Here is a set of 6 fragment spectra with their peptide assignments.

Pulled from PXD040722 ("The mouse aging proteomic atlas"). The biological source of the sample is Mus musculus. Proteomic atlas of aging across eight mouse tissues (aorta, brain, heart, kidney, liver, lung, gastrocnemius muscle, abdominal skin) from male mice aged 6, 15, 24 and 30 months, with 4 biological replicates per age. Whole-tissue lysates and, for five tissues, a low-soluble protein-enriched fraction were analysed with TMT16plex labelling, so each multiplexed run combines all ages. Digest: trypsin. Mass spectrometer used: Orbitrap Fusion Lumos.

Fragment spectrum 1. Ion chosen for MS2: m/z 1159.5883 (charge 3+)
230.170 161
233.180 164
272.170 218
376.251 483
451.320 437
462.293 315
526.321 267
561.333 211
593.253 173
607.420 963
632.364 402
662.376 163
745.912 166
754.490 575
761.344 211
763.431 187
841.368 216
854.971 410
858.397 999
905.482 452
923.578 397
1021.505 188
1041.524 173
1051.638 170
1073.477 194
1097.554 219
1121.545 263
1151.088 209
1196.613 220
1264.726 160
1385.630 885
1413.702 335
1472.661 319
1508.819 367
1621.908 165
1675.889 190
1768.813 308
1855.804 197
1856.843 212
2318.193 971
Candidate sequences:
* [+304.2071]-AK[+304.2071]DQPDGTSLSPAQSPSQSQPPAAC[+45.9877]TPR [probable]
Precursor neutral mass: 3475.743 Da
Annotation: 858.397 -> y(8), 1385.630 -> y(13), 376.251 -> b(1), 854.971 -> b(11)^2, 632.364 -> b(6)^2, 923.578 -> b(3), 1508.819 -> b(9), 1472.661 -> y(14), 462.293 -> b(3)^2, 1768.813 -> y(17), 526.321 -> b(4)^2, 272.170 -> y(2), 841.368 -> y(8)-17, 761.344 -> y(7), 1073.477 -> y(10), 593.253 -> y(5), 1051.638 -> b(4), 745.912 -> b(9)-18^2, 1621.908 -> b(10)

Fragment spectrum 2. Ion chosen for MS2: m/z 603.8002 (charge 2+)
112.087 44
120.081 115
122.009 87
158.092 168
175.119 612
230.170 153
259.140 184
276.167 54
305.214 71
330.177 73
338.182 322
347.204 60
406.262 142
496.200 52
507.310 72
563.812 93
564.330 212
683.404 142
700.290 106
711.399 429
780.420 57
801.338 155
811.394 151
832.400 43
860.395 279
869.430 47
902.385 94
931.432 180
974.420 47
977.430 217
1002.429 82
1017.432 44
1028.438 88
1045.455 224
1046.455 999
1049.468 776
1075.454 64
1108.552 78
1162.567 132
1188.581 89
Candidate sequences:
* [+304.2071]-TTGFC[+45.9877]ATR [probable]
Precursor neutral mass: 1205.586 Da
Annotation: 175.119 -> y(1), 711.399 -> b(4), 860.395 -> b(5), 564.330 -> b(3), 259.140 -> y(2)-17, 931.432 -> b(6), 158.092 -> y(1)-17, 801.338 -> y(7), 683.404 -> a(4), 406.262 -> b(1), 120.081 -> imm. F, 700.290 -> y(6), 330.177 -> y(3)-17, 507.310 -> b(2), 305.214 -> tag ion, 347.204 -> y(3), 276.167 -> y(2), 496.200 -> y(4), 112.087 -> imm. R-17, 832.400 -> a(5)

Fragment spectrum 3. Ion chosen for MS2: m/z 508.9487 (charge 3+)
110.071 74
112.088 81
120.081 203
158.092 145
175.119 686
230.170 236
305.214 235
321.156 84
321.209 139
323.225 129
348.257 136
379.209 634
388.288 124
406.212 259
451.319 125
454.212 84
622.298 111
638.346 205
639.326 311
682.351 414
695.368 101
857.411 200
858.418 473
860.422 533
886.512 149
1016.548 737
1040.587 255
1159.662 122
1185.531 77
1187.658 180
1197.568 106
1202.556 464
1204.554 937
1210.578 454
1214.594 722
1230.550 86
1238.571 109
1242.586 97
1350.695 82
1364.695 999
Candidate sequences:
* [+304.2071]-C[+45.9877]K[+304.2071]PGFYR [probable]
Precursor neutral mass: 1523.824 Da
Annotation: 175.119 -> y(1), 639.326 -> y(5), 1040.587 -> b(4), 305.214 -> tag ion, 120.081 -> imm. F, 1187.658 -> b(5), 886.512 -> b(2), 158.092 -> y(1)-17, 1159.662 -> a(5), 622.298 -> y(5)-17, 321.156 -> y(2)-17, 454.212 -> b(1), 112.088 -> imm. R-17

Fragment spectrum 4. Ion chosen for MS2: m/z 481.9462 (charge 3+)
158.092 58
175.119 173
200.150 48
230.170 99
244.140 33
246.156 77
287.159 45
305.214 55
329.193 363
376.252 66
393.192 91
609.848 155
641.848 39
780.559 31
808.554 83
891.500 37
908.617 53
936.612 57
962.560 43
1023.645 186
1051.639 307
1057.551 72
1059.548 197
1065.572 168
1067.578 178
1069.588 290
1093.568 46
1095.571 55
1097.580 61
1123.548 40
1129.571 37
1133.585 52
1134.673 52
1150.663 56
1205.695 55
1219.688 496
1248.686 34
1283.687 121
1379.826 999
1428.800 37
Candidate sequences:
* [TMTpro]-AK[TMTpro]QDM[Oxidation]AR [secure]
Calculated monoisotopic mass: 1442.8161 Da | Precursor neutral mass: 1442.817 Da | Residues whose order the peaks leave open: none
Annotation: 329.193 -> y(3)-64, 1051.639 -> b(4), 1023.645 -> a(4), 175.119 -> y(1), 393.192 -> y(3), 808.554 -> b(2), 246.156 -> y(2), 376.252 -> b(1), 158.092 -> y(1)-17, 936.612 -> b(3), 305.214 -> tag ion, 908.617 -> a(3), 1134.673 -> b(5)-64, 780.559 -> a(2)

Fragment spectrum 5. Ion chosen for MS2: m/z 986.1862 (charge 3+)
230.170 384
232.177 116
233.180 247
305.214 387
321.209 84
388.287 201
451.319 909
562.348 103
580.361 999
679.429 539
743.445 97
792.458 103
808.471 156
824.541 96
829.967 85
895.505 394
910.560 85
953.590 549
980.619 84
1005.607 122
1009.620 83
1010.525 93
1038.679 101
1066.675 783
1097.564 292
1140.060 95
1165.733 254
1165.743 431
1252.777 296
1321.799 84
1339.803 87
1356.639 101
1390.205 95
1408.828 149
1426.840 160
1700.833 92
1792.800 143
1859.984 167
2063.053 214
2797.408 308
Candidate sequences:
* [TMTpro]-SK[TMTpro]ELVSSSSSGSDSDSEVEK[TMTpro] [secure]
Calculated monoisotopic mass: 2955.5342 Da | Precursor neutral mass: 2955.537 Da | Residues whose order the peaks leave open: S1-K2, G11-D13
Annotation: 580.361 -> y(2), 451.319 -> y(1), 1066.675 -> b(4), 953.590 -> b(3), 679.429 -> y(3), 1165.743 -> b(5), 895.505 -> y(5), 305.214 -> tag ion, 1252.777 -> b(6), 1097.564 -> y(7), 1859.984 -> b(13), 1426.840 -> b(8), 808.471 -> y(4), 1408.828 -> b(8)-18, 562.348 -> y(2)-18, 1356.639 -> y(10), 1038.679 -> a(4), 824.541 -> b(2), 1010.525 -> y(6), 1339.803 -> b(7), 1321.799 -> b(7)-18

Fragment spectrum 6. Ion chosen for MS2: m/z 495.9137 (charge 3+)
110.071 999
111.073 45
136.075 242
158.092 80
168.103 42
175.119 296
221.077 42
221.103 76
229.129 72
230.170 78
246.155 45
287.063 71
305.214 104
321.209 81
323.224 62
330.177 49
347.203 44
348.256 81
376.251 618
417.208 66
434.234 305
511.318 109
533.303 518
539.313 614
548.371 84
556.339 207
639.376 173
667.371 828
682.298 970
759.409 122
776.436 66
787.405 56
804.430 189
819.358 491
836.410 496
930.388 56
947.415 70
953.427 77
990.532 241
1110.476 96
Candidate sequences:
* [+304.2071]-AYQHC[+45.9877]VSTAR [probable]
Precursor neutral mass: 1484.719 Da
Annotation: 110.071 -> imm. H, 682.298 -> y(6), 667.371 -> b(3), 376.251 -> b(1), 539.313 -> b(2), 533.303 -> y(5), 819.358 -> y(7), 434.234 -> y(4), 175.119 -> y(1), 136.075 -> imm. Y, 804.430 -> b(4), 639.376 -> a(3), 511.318 -> a(2), 305.214 -> tag ion, 1110.476 -> y(9), 348.256 -> a(1), 158.092 -> y(1)-17, 953.427 -> b(5), 229.129 -> y(2)-17, 287.063 -> internal HC[+45.9877], 947.415 -> y(8), 776.436 -> a(4), 417.208 -> y(4)-17, 787.405 -> b(4)-17, 930.388 -> y(8)-17, 330.177 -> y(3)-17, 246.155 -> y(2), 111.073 -> imm. H 13C, 347.203 -> y(3)